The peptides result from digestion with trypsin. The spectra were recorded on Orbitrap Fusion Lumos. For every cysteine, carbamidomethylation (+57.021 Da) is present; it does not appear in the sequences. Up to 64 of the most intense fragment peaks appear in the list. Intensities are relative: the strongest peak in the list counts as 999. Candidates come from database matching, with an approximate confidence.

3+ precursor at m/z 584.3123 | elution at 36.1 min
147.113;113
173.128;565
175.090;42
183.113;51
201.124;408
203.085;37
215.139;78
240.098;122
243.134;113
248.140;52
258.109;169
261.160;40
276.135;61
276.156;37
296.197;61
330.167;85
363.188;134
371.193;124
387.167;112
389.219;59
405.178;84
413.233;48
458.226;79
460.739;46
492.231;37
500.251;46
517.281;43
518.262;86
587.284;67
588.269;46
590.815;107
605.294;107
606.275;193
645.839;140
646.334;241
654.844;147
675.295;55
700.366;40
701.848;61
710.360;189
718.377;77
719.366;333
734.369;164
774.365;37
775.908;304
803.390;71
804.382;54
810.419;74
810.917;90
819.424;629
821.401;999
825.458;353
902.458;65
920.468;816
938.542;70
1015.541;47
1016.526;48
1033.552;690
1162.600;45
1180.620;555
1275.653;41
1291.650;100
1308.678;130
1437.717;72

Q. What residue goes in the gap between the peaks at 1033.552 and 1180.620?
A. The gap is 147.068, which matches phenylalanine (F), residue mass 147.068.

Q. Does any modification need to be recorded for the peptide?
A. Nope.

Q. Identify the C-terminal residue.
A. K (lysine).

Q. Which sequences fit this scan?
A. ISLEQFLVSKNESEK
Certainty: 99%

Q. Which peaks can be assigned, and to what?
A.
147.113 → y1
276.156 → y2
363.188 → y3
492.231 → y4
606.275 → y5
734.369 → y6
821.401 → y7
920.468 → y8
460.739 → y8++
1033.552 → y9
517.281 → y9++
1180.620 → y10
590.815 → y10++
1308.678 → y11
654.844 → y11++
1437.717 → y12
719.366 → y12++
775.908 → y13++
819.424 → y14++
201.124 → b2
718.377 → b6
803.390 → y7-H2O
804.382 → y7-NH3
902.458 → y8-H2O
1015.541 → y9-H2O
1016.526 → y9-NH3
1291.650 → y11-NH3
645.839 → y11-H2O++
646.334 → y11-NH3++
710.360 → y12-H2O++
810.419 → y14-H2O++
810.917 → y14-NH3++
183.113 → b2-H2O
296.197 → b3-H2O
700.366 → b6-H2O
173.128 → a2
215.139 → internal-LE-CO
240.098 → internal-EQ-H2O
243.134 → internal-LE
248.140 → internal-QF-CO
258.109 → internal-EQ
261.160 → internal-FL
276.135 → internal-QF
330.167 → internal-SLE
371.193 → internal-LEQ
387.167 → internal-EQF-H2O
389.219 → internal-QFL
405.178 → internal-EQF
458.226 → internal-SLEQ
518.262 → internal-LEQF

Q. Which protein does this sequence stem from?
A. Hypothetical lipoprotein (Fjoh_1393, A5FK44), residues 400 to 414.

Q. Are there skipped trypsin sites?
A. Uncut after K10; total 1.

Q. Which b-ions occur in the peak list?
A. b2 and b6.

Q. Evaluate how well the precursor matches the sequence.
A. Using the theoretical m/z of 584.3122, one obtains an error of +0.1 ppm.